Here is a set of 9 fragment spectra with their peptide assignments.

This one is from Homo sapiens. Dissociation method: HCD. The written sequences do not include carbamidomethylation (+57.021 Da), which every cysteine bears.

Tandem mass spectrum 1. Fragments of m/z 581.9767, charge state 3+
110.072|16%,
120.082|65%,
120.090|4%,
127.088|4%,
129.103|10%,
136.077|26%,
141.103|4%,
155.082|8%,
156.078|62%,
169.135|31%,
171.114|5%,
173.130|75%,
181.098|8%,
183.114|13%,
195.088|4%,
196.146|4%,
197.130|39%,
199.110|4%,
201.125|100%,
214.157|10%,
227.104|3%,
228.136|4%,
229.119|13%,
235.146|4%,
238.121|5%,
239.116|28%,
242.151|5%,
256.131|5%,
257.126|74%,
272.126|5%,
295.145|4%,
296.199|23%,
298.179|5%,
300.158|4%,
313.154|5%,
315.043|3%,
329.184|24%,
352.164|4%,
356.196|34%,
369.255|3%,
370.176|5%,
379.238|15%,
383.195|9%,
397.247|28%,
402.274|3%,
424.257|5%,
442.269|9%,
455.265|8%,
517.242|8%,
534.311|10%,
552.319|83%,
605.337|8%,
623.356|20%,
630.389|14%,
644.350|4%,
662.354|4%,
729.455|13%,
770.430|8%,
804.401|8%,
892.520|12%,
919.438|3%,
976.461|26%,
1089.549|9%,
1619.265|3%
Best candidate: TVQLYGPTNFAPVVTH
Confidence: near certain
Assignments:
* 110.072 = immonium H
* 120.082 = immonium F
* 127.088 = internal GP-28
* 136.077 = immonium Y
* 155.082 = internal GP
* 156.078 = y(1)
* 169.135 = internal PV-28
* 171.114 = internal PT-28
* 173.130 = a(2)
* 181.098 = internal PT-18
* 183.114 = b(2)-18
* 197.130 = internal PV
* 199.110 = internal PT
* 201.125 = b(2)
* 214.157 = internal QL-28
* 228.136 = y(4)^2
* 238.121 = internal GPT-18
* 239.116 = y(2)-18
* 242.151 = internal QL
* 256.131 = internal GPT
* 257.126 = y(2)
* 296.199 = internal PVV
* 313.154 = internal PTN
* 329.184 = b(3)
* 356.196 = y(3)
* 370.176 = internal GPTN
* 397.247 = internal PVVT
* 424.257 = b(4)-18
* 442.269 = b(4)
* 455.265 = y(4)
* 534.311 = y(5)-18
* 552.319 = y(5)
* 605.337 = b(5)
* 623.356 = y(6)
* 644.350 = b(6)-18
* 662.354 = b(6)
* 770.430 = y(7)

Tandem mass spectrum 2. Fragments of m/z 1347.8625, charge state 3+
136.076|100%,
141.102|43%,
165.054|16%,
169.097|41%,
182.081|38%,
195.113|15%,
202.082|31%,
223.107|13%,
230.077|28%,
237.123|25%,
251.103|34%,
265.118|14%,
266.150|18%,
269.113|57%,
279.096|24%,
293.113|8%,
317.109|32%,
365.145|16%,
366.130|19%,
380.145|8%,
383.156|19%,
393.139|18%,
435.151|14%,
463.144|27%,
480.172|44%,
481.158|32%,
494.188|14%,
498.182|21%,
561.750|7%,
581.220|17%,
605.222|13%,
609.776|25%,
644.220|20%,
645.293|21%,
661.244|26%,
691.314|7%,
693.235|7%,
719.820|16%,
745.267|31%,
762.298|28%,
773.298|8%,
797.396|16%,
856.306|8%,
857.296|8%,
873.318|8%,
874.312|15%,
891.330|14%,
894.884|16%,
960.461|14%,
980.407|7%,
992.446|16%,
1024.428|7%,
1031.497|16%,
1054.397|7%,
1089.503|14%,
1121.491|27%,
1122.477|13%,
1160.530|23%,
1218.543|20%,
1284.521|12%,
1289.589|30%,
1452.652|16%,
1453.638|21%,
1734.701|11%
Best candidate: APPPPAHEAYEEYGYDDGYGGEYDDQTYETYDNSY
Confidence: very likely
Assignments:
* 136.076 = immonium Y
* 141.102 = a(2)
* 169.097 = b(2)
* 182.081 = y(1)
* 195.113 = internal PP
* 202.082 = internal NS
* 230.077 = internal DN
* 237.123 = internal TY-28
* 251.103 = y(2)-18
* 265.118 = internal TY
* 266.150 = b(3)
* 269.113 = y(2)
* 279.096 = internal YD
* 293.113 = internal YE
* 317.109 = internal DNS
* 365.145 = y(3)-18
* 366.130 = y(3)-17
* 380.145 = internal TYD
* 383.156 = y(3)
* 393.139 = internal YDN
* 480.172 = y(4)-18
* 481.158 = y(4)-17
* 494.188 = internal TYDN
* 498.182 = y(4)
* 644.220 = y(5)-17
* 645.293 = b(12)^2
* 661.244 = y(5)
* 745.267 = y(6)-17
* 762.298 = y(6)
* 797.396 = b(8)
* 873.318 = y(7)-18
* 874.312 = y(7)-17
* 891.330 = y(7)
* 980.407 = b(18)^2
* 1031.497 = b(10)
* 1054.397 = y(8)
* 1160.530 = b(11)
* 1289.589 = b(12)
* 1452.652 = b(13)

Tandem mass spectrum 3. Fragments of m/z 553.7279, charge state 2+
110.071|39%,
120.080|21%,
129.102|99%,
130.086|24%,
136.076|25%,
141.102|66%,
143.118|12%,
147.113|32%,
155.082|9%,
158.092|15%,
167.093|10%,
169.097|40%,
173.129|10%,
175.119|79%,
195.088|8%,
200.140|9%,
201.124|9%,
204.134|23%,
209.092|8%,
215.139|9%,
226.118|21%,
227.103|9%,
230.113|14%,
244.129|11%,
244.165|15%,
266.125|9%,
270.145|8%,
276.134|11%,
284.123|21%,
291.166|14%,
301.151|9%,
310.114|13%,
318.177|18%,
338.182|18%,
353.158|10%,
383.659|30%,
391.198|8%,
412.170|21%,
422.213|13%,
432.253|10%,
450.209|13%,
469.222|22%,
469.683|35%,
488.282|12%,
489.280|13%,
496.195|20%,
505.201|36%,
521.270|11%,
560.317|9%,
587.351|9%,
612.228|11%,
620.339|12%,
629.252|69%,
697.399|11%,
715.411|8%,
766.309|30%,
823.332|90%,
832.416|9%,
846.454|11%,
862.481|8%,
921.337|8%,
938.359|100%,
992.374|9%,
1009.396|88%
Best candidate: PADGHCMYR
Confidence: near certain
Assignments:
* 110.071 = immonium H
* 136.076 = immonium Y
* 141.102 = a(2)
* 158.092 = y(1)-17
* 167.093 = internal GH-28
* 169.097 = b(2)
* 175.119 = y(1)
* 195.088 = internal GH
* 284.123 = b(3)
* 310.114 = internal DGH
* 338.182 = y(2)
* 383.659 = y(5)^2
* 412.170 = y(6)^2
* 469.222 = y(3)
* 469.683 = y(7)^2
* 496.195 = y(8)-18^2
* 505.201 = y(8)^2
* 612.228 = y(4)-17
* 629.252 = y(4)
* 766.309 = y(5)
* 823.332 = y(6)
* 921.337 = y(7)-17
* 938.359 = y(7)
* 992.374 = y(8)-17
* 1009.396 = y(8)

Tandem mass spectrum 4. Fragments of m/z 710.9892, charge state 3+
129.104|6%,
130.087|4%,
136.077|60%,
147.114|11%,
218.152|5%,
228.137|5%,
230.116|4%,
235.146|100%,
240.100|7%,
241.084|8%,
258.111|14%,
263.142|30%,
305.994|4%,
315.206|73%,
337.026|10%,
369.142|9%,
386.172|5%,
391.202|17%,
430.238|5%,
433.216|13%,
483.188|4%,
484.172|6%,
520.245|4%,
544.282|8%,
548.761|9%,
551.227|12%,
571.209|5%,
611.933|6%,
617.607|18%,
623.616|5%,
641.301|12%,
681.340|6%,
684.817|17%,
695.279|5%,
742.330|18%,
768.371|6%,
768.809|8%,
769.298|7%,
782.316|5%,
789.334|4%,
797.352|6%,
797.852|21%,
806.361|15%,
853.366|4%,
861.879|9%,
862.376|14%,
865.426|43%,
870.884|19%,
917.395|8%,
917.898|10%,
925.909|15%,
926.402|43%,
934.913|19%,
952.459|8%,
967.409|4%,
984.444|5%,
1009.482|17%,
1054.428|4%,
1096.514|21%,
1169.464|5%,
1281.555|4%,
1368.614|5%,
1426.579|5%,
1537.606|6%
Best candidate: YVQEQDSGQSGSPSHNDPAK
Confidence: near certain
Assignments:
* 129.104 = y(1)-18
* 130.087 = y(1)-17
* 136.077 = immonium Y
* 147.114 = y(1)
* 218.152 = y(2)
* 228.137 = internal VQ
* 230.116 = internal QE-28
* 235.146 = a(2)
* 240.100 = internal QE-18
* 258.111 = internal QE
* 263.142 = b(2)
* 315.206 = y(3)
* 386.172 = internal QEQ
* 391.202 = b(3)
* 430.238 = y(4)
* 433.216 = y(8)^2
* 520.245 = b(4)
* 544.282 = y(5)
* 548.761 = y(11)^2
* 551.227 = internal PSHND
* 641.301 = y(13)^2
* 681.340 = y(6)
* 684.817 = y(14)^2
* 742.330 = y(15)^2
* 768.371 = y(7)
* 797.352 = y(16)-18^2
* 797.852 = y(16)-17^2
* 806.361 = y(16)^2
* 861.879 = y(17)-18^2
* 862.376 = y(17)-17^2
* 865.426 = y(8)
* 870.884 = y(17)^2
* 925.909 = y(18)-18^2
* 926.402 = y(18)-17^2
* 934.913 = y(18)^2
* 952.459 = y(9)
* 984.444 = y(19)^2
* 1009.482 = y(10)
* 1096.514 = y(11)

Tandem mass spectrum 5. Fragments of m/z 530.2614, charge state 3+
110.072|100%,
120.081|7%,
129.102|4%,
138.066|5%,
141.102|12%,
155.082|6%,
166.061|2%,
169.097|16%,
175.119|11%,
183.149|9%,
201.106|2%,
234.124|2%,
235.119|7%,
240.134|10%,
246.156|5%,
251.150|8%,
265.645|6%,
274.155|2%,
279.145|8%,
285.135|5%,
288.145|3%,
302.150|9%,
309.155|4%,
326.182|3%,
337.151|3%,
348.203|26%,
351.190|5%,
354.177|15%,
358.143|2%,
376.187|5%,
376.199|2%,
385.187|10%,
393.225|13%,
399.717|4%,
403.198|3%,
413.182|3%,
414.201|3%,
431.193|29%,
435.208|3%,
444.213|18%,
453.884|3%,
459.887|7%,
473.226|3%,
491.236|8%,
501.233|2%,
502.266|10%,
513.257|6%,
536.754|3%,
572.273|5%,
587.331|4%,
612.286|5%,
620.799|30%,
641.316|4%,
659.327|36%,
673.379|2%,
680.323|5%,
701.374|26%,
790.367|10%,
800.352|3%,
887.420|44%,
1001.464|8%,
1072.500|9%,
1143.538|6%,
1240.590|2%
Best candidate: PLHPAANPMEHFAR via the M+1 peak
Confidence: very likely
Assignments:
* 110.072 = immonium H
* 120.081 = immonium F
* 141.102 = internal PA-28
* 169.097 = internal PA
* 175.119 = y(1)
* 183.149 = a(2)
* 235.119 = internal HP
* 240.134 = internal PAA
* 246.156 = y(2)
* 251.150 = internal LH
* 265.645 = y(4)^2
* 285.135 = internal HF
* 348.203 = b(3)
* 351.190 = b(7)^2
* 354.177 = internal PAAN
* 358.143 = internal PME
* 376.199 = y(3)-17
* 393.225 = y(3)
* 399.717 = b(8)^2
* 414.201 = y(11)^3
* 435.208 = y(7)-18^2
* 444.213 = y(7)^2
* 459.887 = y(12)^3
* 501.233 = y(8)^2
* 513.257 = y(4)-17
* 536.754 = y(9)^2
* 572.273 = y(10)^2
* 587.331 = b(6)
* 612.286 = y(11)-17^2
* 620.799 = y(11)^2
* 641.316 = y(5)-18
* 659.327 = y(5)
* 673.379 = a(7)
* 680.323 = y(12)-18^2
* 701.374 = b(7)
* 790.367 = y(6)
* 887.420 = y(7)
* 1001.464 = y(8)
* 1072.500 = y(9)
* 1143.538 = y(10)
* 1240.590 = y(11)

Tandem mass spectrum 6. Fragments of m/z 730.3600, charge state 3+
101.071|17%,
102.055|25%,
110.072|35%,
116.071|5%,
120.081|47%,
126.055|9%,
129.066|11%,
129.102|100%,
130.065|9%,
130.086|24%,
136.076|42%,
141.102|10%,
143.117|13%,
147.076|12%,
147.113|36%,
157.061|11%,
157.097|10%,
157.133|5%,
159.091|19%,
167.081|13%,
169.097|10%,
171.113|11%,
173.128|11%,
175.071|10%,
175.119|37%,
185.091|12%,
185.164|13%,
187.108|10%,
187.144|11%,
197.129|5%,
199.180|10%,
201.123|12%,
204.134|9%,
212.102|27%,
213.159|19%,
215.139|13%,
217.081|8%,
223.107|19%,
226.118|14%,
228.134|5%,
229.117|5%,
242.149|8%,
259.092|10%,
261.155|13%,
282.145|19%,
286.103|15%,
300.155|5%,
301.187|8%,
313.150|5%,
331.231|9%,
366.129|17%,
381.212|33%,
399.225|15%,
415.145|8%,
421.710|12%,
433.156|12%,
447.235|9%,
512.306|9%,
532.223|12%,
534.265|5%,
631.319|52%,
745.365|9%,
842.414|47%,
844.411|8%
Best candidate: SSEEVILKDCSVPNPSWNK
Confidence: near certain
Assignments:
* 102.055 = immonium E
* 129.102 = y(1)-18
* 130.086 = y(1)-17
* 147.076 = a(2)
* 147.113 = y(1)
* 157.061 = b(2)-18
* 159.091 = immonium W
* 175.071 = b(2)
* 261.155 = y(2)
* 286.103 = b(3)-18
* 415.145 = b(4)-18
* 421.710 = y(7)^2
* 433.156 = b(4)
* 447.235 = y(3)
* 532.223 = b(5)
* 534.265 = y(4)
* 631.319 = y(5)
* 745.365 = y(6)
* 842.414 = y(7)

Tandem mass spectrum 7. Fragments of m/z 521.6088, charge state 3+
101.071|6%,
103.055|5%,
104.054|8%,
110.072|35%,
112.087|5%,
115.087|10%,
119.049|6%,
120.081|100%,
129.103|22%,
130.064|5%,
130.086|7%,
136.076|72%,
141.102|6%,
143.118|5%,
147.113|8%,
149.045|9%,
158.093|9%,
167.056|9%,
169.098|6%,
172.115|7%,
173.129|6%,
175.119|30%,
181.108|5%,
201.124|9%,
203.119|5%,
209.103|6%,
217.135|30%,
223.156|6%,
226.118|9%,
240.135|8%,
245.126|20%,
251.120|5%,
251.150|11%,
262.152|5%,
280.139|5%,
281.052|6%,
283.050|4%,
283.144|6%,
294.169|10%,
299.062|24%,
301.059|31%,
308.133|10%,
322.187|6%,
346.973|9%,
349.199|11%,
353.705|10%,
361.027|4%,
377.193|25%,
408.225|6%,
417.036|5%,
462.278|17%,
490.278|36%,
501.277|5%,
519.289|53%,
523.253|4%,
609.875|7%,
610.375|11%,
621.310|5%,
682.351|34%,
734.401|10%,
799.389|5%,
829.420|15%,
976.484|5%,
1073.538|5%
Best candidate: PAAHLPFFYGSISR
Confidence: near certain
Assignments:
* 110.072 = immonium H
* 112.087 = immonium R-17
* 120.081 = immonium F
* 136.076 = immonium Y
* 141.102 = a(2)
* 158.093 = y(1)-17
* 169.098 = b(2)
* 173.129 = internal SI-28
* 175.119 = y(1)
* 181.108 = internal AH-28
* 201.124 = internal SI
* 209.103 = internal AH
* 223.156 = internal HL-28
* 240.135 = b(3)
* 245.126 = y(2)-17
* 251.150 = internal HL
* 262.152 = y(2)
* 280.139 = internal AAH
* 294.169 = b(6)^2
* 322.187 = internal AHL
* 349.199 = a(4)
* 377.193 = b(4)
* 490.278 = b(5)
* 501.277 = y(5)-18
* 519.289 = y(5)
* 682.351 = y(6)
* 734.401 = b(7)
* 829.420 = y(7)
* 976.484 = y(8)
* 1073.538 = y(9)

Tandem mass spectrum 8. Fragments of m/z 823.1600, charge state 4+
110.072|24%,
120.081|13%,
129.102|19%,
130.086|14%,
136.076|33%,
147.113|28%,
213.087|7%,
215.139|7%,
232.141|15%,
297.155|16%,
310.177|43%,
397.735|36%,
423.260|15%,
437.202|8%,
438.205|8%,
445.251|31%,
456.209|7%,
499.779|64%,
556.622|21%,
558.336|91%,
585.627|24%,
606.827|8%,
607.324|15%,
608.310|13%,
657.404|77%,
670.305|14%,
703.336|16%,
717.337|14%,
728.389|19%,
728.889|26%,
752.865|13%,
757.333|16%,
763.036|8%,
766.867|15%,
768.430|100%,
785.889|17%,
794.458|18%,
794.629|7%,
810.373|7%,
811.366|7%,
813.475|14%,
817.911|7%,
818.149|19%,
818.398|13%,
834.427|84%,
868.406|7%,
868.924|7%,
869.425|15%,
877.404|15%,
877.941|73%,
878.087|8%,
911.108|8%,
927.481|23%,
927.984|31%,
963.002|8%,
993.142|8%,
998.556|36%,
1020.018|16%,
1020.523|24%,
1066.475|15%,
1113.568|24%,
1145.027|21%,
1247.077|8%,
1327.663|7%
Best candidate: [+42.0106]-EHIDERRICNAVSPDKDVDGFHVINVGR
Confidence: near certain
Assignments:
* 110.072 = immonium H
* 120.081 = immonium F
* 213.087 = internal PD
* 232.141 = y(2)
* 397.735 = y(7)^2
* 445.251 = y(4)
* 456.209 = internal PDKD
* 499.779 = y(9)^2
* 556.622 = y(15)^3
* 558.336 = y(5)
* 585.627 = y(16)^3
* 606.827 = y(11)^2
* 657.404 = y(6)
* 670.305 = internal PDKDVD
* 728.389 = y(13)^2
* 728.889 = y(13)^2 isotope
* 794.458 = y(7)
* 834.427 = y(15)^2
* 869.425 = y(16)-17^2
* 877.941 = y(16)^2
* 927.481 = y(17)^2
* 927.984 = y(17)^2 isotope
* 963.002 = y(18)^2
* 998.556 = y(9)
* 1020.018 = y(19)^2
* 1020.523 = y(19)^2 isotope
* 1113.568 = y(10)
* 1327.663 = y(12)

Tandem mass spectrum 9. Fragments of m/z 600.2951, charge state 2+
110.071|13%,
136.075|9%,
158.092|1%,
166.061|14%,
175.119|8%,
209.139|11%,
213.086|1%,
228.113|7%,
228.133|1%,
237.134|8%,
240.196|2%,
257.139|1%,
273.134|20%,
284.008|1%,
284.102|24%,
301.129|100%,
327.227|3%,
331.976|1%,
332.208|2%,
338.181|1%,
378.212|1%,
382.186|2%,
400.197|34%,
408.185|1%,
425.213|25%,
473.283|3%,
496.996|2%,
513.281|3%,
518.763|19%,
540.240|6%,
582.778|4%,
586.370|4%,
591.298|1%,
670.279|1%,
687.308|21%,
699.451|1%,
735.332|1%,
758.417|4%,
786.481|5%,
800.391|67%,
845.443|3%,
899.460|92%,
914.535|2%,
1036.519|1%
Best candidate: YHVLFDSYR
Confidence: near certain
Assignments:
* 110.071 = immonium H
* 136.075 = immonium Y
* 158.092 = y(1)-17
* 175.119 = y(1)
* 209.139 = internal HV-28
* 237.134 = internal HV
* 273.134 = a(2)
* 301.129 = b(2)
* 338.181 = y(2)
* 382.186 = b(3)-18
* 400.197 = b(3)
* 408.185 = y(3)-17
* 425.213 = y(3)
* 513.281 = b(4)
* 518.763 = y(8)^2
* 540.240 = y(4)
* 670.279 = y(5)-17
* 687.308 = y(5)
* 800.391 = y(6)
* 899.460 = y(7)
* 1036.519 = y(8)